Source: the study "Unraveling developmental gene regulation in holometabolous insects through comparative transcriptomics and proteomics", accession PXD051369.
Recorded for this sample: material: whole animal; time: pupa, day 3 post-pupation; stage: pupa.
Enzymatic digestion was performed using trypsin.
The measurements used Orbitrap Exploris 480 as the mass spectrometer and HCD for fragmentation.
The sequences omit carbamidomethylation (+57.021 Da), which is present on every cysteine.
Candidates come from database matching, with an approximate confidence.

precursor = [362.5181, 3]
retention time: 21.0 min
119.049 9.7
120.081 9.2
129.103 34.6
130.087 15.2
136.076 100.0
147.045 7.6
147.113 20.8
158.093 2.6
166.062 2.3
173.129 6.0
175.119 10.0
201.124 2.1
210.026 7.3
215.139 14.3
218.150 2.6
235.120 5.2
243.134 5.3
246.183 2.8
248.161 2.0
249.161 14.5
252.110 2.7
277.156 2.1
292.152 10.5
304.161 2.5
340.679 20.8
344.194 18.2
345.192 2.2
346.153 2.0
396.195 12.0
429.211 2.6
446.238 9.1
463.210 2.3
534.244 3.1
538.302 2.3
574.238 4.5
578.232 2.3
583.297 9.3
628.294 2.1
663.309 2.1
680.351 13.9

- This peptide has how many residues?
  The peptide is 9 residues long.

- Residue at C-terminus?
  Lysine, K.

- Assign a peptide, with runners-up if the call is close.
  1. YIEPHNNAK, secure

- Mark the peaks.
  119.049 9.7 n/a
120.081 9.2 n/a
129.103 34.6 y1-H2O
130.087 15.2 y1-NH3
136.076 100.0 imm(Y)
147.045 7.6 n/a
147.113 20.8 y1
158.093 2.6 n/a
166.062 2.3 n/a
173.129 6.0 n/a
175.119 10.0 n/a
201.124 2.1 y2-NH3
210.026 7.3 n/a
215.139 14.3 internal IE-CO
218.150 2.6 y2
235.120 5.2 internal PH
243.134 5.3 internal IE
246.183 2.8 n/a
248.161 2.0 n/a
249.161 14.5 a2
252.110 2.7 internal HN
277.156 2.1 b2
292.152 10.5 y5++
304.161 2.5 n/a
340.679 20.8 y6++
344.194 18.2 n/a
345.192 2.2 n/a
346.153 2.0 n/a
396.195 12.0 y7-H2O++
429.211 2.6 y4-NH3
446.238 9.1 y4
463.210 2.3 internal PHNN
534.244 3.1 internal PHNNA
538.302 2.3 n/a
574.238 4.5 n/a
578.232 2.3 n/a
583.297 9.3 y5
628.294 2.1 n/a
663.309 2.1 n/a
680.351 13.9 y6